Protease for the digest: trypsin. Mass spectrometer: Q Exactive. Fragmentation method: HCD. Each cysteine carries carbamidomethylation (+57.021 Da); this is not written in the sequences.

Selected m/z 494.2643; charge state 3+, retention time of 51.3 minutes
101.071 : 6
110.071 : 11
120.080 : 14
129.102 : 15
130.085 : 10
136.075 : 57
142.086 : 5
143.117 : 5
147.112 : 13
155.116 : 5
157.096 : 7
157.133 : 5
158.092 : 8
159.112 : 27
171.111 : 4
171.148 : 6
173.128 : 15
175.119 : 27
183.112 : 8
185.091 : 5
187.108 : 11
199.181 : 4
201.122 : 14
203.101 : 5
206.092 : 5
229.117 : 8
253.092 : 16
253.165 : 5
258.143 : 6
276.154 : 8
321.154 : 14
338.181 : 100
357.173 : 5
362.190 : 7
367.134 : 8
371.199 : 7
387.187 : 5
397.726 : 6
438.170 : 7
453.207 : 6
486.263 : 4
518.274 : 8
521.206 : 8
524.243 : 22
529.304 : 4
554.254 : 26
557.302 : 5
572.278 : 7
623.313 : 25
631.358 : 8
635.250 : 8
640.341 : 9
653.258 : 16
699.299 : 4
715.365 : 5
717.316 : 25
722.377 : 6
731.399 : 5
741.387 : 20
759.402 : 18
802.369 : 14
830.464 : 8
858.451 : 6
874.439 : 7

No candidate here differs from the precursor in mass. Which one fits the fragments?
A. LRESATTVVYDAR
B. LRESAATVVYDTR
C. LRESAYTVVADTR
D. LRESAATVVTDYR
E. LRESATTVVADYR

Select E (LRESATTVVADYR).

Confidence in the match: high, 99%
Ions assigned:
mz,ion
136.075,Imm-Y
143.117,int. VA-CO
158.092,y1-NH3
171.111,int. VA
173.128,int. TV-CO
175.119,y1
183.112,int. TV-H2O
185.091,int. TT-H2O
201.122,int. TV
203.101,int. TT
253.165,b2-NH3
321.154,y2-NH3
338.181,y2
371.199,b7-H2O++
453.207,y3
486.263,b4
524.243,y4
529.304,a5
557.302,b5
623.313,y5
640.341,b6-H2O
722.377,y6
731.399,a7
741.387,b7-H2O
759.402,b7
830.464,a8
858.451,b8